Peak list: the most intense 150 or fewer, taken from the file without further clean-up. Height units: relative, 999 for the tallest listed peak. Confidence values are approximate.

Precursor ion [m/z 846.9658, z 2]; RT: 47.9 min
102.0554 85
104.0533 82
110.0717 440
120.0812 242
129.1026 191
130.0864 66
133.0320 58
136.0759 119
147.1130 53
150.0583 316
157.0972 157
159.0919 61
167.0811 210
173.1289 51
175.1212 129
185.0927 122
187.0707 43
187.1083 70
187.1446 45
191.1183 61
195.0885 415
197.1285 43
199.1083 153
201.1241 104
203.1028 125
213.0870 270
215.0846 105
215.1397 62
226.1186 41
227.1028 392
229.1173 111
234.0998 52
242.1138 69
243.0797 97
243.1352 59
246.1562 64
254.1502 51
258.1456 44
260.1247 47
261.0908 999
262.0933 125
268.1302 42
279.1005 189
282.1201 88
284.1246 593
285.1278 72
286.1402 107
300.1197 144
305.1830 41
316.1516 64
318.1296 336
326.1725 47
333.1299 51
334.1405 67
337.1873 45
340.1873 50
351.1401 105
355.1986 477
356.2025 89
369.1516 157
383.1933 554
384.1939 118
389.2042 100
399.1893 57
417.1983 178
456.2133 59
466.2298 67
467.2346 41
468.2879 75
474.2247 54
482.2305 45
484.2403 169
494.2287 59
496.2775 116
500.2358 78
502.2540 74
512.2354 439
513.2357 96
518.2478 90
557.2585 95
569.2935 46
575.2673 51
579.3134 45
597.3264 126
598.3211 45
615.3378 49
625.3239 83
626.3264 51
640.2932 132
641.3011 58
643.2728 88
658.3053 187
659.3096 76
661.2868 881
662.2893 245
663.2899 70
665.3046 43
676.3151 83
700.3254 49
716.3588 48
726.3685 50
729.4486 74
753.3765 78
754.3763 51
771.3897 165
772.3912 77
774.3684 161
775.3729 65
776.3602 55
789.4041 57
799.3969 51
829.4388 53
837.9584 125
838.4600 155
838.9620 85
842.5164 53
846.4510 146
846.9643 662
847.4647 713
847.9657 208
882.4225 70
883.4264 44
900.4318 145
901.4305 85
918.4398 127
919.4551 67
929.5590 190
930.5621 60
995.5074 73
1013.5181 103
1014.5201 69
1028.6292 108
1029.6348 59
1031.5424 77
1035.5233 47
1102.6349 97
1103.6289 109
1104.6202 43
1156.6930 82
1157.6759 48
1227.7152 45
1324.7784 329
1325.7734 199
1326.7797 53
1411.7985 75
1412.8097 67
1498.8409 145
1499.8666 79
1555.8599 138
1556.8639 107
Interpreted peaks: 847.4647 [parent++ isotope] | 846.9643 [parent++] | 110.0717 [immonium H] | 195.0885 [b2+] | 1324.7784 [y12+] | 847.9657 [parent++ 2nd isotope] | 1325.7734 [y12+ isotope] | 929.5590 [y8+] | 417.1983 [b9-H2O++] | 369.1516 [b4+] | 838.4600 [parent-NH3++] | 1498.8409 [y14+] | 1555.8599 [y15+] | 175.1212 [y1+] | 837.9584 [parent-H2O++] | 1028.6292 [y9+] | 1556.8639 [y15+ isotope] | 351.1401 [b4-H2O+] | 282.1201 [b3+] | 838.9620 [parent-NH3++ isotope] | 1156.6930 [y10+] | 1411.7985 [y13+] | 729.4486 [y6+] | 1412.8097 [y13+ isotope] | 246.1562 [y2+] | 159.0919 [immonium W] | 930.5621 [y8+ isotope] | 1029.6348 [y9+ isotope] | 842.5164 [y7+] | 1326.7797 [y12+ 2nd isotope] | 1035.5233 [b11+] | 1227.7152 [y11+] | 665.3046 [b7+]
Candidate peptides:
1. HGSSPAQVSLAWLIAR - 0.99
Modified residues: none
Chemical formula: C76H121N23O21
Precursor mass error: +3.7 ppm
Intensity explained: 28%
Bonds covered: 13 of 15
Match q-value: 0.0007
Measured neutral mass: 1691.917 Da
Stretches of unproven order: W12-I14

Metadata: The proteins underwent trypsin digestion. Which instrument? Q Exactive.